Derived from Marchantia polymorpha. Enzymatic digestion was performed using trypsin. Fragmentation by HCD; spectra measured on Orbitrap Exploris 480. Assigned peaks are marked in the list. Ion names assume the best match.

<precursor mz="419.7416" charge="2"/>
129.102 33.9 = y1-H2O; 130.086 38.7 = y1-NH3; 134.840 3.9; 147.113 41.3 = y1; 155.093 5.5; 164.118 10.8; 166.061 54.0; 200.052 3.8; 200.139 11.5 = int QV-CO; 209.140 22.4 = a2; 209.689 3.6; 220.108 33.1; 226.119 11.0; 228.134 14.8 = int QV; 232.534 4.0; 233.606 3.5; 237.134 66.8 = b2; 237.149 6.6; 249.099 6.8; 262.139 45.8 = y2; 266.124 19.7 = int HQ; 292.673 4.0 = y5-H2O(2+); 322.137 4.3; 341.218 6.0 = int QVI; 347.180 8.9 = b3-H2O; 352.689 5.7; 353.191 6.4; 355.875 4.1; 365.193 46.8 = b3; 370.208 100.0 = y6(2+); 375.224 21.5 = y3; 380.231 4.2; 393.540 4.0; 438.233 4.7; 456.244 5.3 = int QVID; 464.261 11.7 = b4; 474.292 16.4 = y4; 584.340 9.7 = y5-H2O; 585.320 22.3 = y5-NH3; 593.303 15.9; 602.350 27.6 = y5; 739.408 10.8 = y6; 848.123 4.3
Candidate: VHQVIDK
Estimated confidence: confident, 99%
Competing matches: none
Chemical formula: C37H63N11O11
Precursor error: -2.6 ppm
Matched intensity: 75%
Measured neutral mass: 837.469 Da